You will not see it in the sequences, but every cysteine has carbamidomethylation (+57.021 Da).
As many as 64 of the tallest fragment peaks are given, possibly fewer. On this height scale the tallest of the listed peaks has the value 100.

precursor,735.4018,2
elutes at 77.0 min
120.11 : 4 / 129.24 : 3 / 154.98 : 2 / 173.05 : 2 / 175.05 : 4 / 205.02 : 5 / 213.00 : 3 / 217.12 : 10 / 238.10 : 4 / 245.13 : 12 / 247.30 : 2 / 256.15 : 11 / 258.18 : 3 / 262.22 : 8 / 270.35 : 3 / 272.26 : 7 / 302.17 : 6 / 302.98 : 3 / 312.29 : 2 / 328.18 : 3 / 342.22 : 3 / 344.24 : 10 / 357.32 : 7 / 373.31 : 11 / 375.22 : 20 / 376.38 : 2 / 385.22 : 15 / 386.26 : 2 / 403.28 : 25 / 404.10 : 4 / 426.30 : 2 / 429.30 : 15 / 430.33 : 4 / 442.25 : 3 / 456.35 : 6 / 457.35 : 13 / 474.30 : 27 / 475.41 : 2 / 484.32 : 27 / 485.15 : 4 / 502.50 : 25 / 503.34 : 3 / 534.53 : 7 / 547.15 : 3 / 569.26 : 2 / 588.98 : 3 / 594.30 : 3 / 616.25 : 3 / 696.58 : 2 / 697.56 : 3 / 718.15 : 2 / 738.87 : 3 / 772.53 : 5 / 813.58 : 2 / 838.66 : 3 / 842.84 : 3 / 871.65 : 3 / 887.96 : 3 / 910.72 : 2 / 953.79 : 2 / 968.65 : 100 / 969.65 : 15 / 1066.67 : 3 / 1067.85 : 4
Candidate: TGPFVPVNMAAIPR [99%]
Modifications: none
Monoisotopic mass: 1468.7861 Da
Explained intensity: 61%
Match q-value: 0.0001
From protein: DNA-binding transcriptional regulator NtrC (glnG, A0A1S1P8H2)
Location: 188-201
Neutral mass: 1468.789 Da
Order not fixed by the main ion series: T1-P3, N8-A10, A11-I12
Annotation:
immonium F 120.11
y1 175.05
b3-H2O 238.10
b3 256.15
y2 272.26
a4 375.22
b4-H2O 385.22
b4 403.28
b4 M+1 404.10
y4 456.35
a5 474.30
b5-H2O 484.32
b5-H2O M+1 485.15
b5 502.50
b5 M+1 503.34
y7 772.53
y8 871.65
y9 968.65
y9 M+1 969.65

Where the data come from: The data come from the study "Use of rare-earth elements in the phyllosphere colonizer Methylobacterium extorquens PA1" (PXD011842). Biological source: Methylorubrum extorquens PA1. Sample details: strain: PA1; material: bacterial cells. Protein cleavage by trypsin. Spectra were acquired by HCD fragmentation; the instrument was Orbitrap Fusion. MS2 resolution: low (0.5 m/z tolerance).